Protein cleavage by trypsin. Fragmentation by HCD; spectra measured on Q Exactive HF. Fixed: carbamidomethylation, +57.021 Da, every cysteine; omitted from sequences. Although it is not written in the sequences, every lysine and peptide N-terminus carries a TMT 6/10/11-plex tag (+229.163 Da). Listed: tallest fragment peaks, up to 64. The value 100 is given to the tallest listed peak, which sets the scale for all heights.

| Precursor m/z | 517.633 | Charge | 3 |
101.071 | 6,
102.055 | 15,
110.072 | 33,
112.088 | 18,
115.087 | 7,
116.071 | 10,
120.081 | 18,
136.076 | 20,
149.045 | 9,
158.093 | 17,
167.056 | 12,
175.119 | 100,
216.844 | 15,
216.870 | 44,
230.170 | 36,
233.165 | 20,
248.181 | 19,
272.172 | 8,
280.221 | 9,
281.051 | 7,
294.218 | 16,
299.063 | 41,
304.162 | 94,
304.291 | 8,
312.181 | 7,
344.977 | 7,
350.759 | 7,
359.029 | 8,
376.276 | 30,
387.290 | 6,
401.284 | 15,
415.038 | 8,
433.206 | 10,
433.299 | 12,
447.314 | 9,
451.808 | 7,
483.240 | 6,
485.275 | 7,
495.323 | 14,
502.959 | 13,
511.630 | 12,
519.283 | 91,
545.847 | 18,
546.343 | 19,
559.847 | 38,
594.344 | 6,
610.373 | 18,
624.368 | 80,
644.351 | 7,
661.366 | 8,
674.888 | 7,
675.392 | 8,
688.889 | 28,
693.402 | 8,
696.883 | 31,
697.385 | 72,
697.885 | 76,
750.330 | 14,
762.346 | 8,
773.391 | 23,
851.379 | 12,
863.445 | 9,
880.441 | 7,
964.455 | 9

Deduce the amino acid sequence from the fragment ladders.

The precursor at m/z 517.633 with charge 3+ has a neutral mass of 1549.877 Da.

Reading from the C-terminal end, the y series starts at water plus a proton (19.018):
y1 175.119: +156.101 = R
y2 304.162: +129.043 = E
y3 433.206: +129.044 = E
y(n) 750.330: +317.124 = possibly M + W (order not shown)
y(n) 851.379: +101.049 = T
y(n) 964.455: +113.076 = L/I
From the last y ion up to MH+: 586.43 = K(+229.16) with the terminal +229.16

Sequence with mass gaps: KLT[gap 317.124]EER. I and L are not distinguished.

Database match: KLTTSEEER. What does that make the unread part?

TSE weighs 317.122, for the gap of 317.124.
Total: 1549.872 Da calculated, 1549.877 Da from the precursor.

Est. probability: 99%
Assignments:
102.06 imm E
112.09 imm R-NH3
158.09 y1-NH3
175.12 y1
230.17 whole tag
294.22 b1++
304.16 y2
350.76 b2++
401.28 b3++
433.21 y3
451.81 b4++
495.32 b5++
511.63 precursor-H2O+++
559.85 b6++
624.37 b7++
688.89 b8++
750.33 y6
851.38 y7
964.46 y8